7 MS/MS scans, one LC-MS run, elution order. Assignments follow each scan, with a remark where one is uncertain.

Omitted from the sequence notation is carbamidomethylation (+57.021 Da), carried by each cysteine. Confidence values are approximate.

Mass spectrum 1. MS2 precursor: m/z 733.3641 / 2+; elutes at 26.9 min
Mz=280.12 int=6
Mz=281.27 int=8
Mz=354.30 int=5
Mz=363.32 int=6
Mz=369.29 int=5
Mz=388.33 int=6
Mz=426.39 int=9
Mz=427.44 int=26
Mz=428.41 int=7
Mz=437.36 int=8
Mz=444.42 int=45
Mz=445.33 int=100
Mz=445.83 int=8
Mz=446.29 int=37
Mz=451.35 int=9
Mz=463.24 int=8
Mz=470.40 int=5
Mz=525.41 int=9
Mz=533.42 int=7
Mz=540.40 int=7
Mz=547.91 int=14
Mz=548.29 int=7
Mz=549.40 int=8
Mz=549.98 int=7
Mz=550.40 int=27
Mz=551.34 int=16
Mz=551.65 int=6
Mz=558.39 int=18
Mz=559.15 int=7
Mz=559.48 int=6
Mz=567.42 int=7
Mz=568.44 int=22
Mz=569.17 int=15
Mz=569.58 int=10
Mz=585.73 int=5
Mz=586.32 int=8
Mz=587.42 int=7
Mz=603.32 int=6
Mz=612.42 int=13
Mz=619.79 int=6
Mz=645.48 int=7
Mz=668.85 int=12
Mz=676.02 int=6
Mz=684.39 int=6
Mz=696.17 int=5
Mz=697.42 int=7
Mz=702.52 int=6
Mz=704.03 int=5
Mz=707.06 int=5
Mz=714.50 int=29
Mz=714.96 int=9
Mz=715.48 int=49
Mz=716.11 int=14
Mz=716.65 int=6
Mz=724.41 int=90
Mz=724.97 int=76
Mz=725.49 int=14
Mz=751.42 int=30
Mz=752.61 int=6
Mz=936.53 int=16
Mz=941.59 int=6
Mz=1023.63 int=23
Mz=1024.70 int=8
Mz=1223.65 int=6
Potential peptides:
#1 Q[Deamidated]LEASGKPESFSGK	98%
Mass error: +2.7 ppm
Matched peaks: 525.41: y5, 751.42: y7, 936.53: y9, 1023.63: y10, 547.91: y11(2+), 1223.65: y12, 612.42: y12(2+), 668.85: y13(2+), 715.48: b7, 941.59: b9, 354.30: b3-H2O, 426.39: b4-NH3, 697.42: b7-H2O, 724.41: prec-H2O(2+), 752.61: y7 iso1, 1024.70: y10 iso1

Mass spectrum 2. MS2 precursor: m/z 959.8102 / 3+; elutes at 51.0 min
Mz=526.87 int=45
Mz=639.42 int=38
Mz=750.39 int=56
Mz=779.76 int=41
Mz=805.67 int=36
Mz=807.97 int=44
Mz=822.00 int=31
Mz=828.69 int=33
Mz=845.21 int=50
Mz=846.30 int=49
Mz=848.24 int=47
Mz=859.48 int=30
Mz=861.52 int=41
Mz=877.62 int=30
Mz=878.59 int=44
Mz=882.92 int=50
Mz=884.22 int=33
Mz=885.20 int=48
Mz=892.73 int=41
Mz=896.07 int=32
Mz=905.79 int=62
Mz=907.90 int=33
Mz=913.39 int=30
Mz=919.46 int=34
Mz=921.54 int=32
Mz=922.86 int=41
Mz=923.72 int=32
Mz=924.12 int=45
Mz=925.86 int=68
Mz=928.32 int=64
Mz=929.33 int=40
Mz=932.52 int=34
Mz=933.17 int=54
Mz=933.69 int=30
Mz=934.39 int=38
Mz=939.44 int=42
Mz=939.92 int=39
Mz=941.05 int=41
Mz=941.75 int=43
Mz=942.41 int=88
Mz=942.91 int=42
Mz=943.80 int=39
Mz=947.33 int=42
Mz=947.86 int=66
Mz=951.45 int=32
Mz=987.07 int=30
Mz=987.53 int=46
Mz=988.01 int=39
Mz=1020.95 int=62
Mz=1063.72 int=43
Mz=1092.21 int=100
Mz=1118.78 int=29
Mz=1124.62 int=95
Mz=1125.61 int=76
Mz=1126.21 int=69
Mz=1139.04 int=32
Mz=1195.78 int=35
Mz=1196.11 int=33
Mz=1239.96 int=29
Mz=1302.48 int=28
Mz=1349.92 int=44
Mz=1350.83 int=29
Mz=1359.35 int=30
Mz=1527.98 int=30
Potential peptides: no confident match

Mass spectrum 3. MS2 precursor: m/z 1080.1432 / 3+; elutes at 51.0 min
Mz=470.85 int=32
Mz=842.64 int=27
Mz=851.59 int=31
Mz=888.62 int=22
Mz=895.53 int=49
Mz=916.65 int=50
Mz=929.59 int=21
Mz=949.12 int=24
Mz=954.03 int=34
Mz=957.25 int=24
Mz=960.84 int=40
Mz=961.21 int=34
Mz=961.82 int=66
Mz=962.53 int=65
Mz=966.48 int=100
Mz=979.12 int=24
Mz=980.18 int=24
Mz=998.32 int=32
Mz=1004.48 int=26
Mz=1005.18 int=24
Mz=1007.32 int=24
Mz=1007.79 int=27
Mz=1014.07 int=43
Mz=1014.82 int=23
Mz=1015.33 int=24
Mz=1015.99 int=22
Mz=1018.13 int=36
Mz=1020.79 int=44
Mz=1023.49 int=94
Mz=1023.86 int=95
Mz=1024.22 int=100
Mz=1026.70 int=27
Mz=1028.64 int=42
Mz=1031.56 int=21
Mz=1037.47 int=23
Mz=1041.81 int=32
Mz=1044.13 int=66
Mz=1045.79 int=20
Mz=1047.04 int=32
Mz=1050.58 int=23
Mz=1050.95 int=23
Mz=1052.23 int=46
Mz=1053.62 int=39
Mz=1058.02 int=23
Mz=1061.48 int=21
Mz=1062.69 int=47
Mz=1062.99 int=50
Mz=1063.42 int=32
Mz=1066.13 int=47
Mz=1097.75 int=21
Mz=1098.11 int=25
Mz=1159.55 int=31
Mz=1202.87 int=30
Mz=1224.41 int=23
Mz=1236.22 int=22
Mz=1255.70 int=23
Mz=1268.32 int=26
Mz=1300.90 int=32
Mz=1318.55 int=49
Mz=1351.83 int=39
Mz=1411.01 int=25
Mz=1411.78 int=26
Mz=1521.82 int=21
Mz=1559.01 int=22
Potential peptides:
#1 NNNNNASIVGDGIDDVTGGADTM[Oxidation]IQGEMKTGGG	25%
#2 NNNNNASIVGDGIDDVTGGADTMIQGEM[Oxidation]KTGGG	20%
#3 MTYYEDLAEMYVGDDVSPDFYGWVFPK picked at isotope +1	5%
Matched peaks under the best match: 1411.78: y14, 1063.42: y22(2+), 1255.70: y26(2+), 998.32: b10, 1007.79: b21(2+), 1058.02: b22(2+), 1411.01: b28(2+)

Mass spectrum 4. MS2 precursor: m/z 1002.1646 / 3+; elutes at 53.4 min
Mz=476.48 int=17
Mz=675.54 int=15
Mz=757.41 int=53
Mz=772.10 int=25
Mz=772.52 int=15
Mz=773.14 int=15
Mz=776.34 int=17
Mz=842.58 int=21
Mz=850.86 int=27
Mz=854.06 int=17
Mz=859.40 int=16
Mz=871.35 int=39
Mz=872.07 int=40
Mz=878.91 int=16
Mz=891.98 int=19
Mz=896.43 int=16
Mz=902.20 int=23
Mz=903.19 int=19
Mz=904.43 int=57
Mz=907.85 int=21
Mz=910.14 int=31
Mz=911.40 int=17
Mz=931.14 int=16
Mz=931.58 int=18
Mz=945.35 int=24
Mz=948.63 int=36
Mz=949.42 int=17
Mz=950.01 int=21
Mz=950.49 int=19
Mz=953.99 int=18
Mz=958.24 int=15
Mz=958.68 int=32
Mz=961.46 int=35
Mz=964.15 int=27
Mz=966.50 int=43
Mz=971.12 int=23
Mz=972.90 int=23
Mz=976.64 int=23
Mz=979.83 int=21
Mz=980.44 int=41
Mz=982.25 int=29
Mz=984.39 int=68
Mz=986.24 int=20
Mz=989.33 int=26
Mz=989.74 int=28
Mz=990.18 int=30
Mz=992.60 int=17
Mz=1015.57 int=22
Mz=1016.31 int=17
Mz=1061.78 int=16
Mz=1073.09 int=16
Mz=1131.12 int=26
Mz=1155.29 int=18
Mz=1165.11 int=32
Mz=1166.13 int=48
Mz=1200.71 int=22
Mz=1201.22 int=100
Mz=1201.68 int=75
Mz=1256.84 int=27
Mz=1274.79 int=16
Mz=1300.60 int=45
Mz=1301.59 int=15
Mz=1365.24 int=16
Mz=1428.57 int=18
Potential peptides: unidentified

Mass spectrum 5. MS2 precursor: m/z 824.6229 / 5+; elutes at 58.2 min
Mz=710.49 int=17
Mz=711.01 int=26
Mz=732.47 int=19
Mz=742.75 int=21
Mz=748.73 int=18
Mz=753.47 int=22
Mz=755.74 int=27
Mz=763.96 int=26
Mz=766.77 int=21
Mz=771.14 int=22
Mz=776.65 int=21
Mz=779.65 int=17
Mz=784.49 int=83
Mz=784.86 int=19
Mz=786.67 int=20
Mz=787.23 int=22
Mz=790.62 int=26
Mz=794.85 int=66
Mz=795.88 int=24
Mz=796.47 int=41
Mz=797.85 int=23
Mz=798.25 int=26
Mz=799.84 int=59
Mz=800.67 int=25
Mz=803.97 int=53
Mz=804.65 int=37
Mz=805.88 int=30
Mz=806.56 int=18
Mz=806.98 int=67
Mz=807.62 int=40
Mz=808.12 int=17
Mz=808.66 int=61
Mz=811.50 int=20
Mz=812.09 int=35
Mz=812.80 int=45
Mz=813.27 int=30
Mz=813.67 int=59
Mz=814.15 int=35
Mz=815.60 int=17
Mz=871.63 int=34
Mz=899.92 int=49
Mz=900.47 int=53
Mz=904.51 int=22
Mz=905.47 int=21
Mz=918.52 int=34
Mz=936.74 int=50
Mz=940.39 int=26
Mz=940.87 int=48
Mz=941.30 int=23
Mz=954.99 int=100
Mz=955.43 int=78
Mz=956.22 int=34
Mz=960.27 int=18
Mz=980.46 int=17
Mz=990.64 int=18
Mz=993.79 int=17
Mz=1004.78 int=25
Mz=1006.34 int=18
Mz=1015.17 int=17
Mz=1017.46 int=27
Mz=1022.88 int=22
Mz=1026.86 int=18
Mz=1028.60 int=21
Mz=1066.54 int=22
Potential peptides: no reliable match

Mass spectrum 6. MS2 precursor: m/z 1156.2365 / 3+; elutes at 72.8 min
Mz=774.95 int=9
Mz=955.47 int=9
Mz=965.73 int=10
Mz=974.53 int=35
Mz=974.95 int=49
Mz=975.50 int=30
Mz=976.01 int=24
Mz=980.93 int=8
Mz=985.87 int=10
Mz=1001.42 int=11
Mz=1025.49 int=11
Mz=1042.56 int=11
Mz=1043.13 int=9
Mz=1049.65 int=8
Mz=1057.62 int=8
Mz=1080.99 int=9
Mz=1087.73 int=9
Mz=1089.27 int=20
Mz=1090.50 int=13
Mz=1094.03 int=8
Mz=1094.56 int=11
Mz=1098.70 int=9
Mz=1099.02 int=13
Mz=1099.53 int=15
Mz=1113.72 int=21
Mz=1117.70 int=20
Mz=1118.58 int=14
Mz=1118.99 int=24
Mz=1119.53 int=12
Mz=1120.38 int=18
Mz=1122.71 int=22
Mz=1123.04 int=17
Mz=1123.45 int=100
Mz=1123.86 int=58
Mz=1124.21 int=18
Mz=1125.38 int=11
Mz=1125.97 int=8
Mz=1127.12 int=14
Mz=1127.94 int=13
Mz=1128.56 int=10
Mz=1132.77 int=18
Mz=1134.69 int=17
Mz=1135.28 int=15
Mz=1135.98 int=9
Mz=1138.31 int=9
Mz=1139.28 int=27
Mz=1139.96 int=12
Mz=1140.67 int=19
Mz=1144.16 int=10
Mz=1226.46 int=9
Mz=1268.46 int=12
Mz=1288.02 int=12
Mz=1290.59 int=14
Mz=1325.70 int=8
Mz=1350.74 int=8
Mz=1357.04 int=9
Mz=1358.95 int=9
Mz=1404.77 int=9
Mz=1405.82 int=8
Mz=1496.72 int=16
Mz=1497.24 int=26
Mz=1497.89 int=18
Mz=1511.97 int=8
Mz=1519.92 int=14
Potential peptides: no reliable match

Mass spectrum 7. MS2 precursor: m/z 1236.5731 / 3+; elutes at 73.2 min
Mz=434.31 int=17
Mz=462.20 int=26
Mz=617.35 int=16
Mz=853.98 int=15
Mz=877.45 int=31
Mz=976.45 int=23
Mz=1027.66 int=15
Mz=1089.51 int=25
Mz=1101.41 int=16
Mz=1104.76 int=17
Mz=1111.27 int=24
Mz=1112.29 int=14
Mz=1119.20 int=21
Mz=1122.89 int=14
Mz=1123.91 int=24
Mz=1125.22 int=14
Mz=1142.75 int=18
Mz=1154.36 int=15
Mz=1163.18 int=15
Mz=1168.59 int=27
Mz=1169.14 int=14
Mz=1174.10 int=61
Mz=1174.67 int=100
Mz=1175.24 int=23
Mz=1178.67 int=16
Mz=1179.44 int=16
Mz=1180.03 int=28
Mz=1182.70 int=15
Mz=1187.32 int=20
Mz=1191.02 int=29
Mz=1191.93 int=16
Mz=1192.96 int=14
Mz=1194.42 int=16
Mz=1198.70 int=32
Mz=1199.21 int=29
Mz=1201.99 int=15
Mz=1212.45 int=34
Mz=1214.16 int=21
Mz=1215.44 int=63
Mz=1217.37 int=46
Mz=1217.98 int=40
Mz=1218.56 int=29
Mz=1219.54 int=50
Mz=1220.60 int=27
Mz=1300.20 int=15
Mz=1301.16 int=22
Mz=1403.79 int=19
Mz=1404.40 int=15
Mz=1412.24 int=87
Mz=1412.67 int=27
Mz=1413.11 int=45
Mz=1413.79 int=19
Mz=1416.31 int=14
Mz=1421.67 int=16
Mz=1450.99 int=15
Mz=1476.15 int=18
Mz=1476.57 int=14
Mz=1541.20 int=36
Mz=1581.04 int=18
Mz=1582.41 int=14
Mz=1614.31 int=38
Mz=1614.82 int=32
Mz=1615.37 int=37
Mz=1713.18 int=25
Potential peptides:
#1 EGPPVFEQPEMTYEKLM[Oxidation]EYGN[Deamidated]MLVMEQENVK picked at isotope +1	55%
#2 EGPPVFEQPEM[Oxidation]TYEKLMEYGNMLVMEQENVK picked at isotope +2	15%
#3 EGPPVFEQPEMTYEKLM[Oxidation]EYGNMLVMEQENVK picked at isotope +2	10%
#4 EGPPVFEQPEMTYEKLMEYGNM[Oxidation]LVMEQENVK picked at isotope +2	10%
Matched peaks under the best match: 617.35: y5, 877.45: y7, 976.45: y8, 1089.51: y9, 1101.41: y18(2+), 1412.24: y23(2+), 1476.15: y24(2+), 1027.66: y25(3+), 1614.31: y26(2+), 462.20: b5-H2O, 1174.10: y19-H2O(2+) or y29(3+)

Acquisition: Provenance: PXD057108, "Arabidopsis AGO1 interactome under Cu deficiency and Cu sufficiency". The origin of the sample is Arabidopsis thaliana. Conditions of this sample: strain: Col-0; material: seedlings; time: 12 days growth; extract: Strep-Tactin affinity purification of TST-AGO1 complexes. Digestion protease: trypsin. These are CID spectra acquired on Orbitrap Fusion. Fragments were measured at unit resolution, so match them within 0.5 m/z.